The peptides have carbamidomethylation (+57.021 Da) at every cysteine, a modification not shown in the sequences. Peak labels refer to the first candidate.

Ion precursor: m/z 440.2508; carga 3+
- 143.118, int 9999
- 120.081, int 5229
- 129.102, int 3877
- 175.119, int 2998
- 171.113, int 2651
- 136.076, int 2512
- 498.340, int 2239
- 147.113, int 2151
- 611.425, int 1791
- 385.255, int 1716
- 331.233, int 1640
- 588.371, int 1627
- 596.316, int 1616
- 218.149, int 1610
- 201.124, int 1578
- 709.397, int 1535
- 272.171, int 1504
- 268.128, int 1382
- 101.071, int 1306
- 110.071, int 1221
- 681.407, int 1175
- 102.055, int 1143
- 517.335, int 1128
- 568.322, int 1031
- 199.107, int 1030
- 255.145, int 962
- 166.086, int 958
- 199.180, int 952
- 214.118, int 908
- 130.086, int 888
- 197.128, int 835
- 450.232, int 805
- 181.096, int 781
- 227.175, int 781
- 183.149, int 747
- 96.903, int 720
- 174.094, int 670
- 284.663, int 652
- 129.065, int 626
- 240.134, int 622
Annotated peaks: 147.113 is y1 | 218.149 is y2 | 331.233 is y3 | 517.335 is y5 | 588.371 is y6 | 171.113 is b2 | 129.102 is y1-H2O | 130.086 is y1-NH3 | 201.124 is y2-NH3 | 143.118 is a2 | 181.096 is int(PT-H2O) | 199.107 is int(PT) | 101.071 is Q immonium | 120.081 is F immonium
Peptide candidates:
  GIPTSFQASVLAK	99%
Mods: none; Elemental formula: C60H99N15O18; Calculated monoisotopic mass: 1317.7293 Da

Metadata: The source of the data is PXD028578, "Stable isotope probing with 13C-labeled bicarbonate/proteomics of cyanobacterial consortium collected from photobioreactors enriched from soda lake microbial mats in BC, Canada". Sample details: organism: cyanobacterial consortium (Candidatus Phormidium alkaliphilum with heterotrophic bacteria); material: cell pellet; treatment: 13C-bicarbonate (2% 13C); setting: stirred photobioreactor, 16:8 h light:dark. Proteolysis: trypsin. Instrument: Q Exactive (fragmentation by HCD).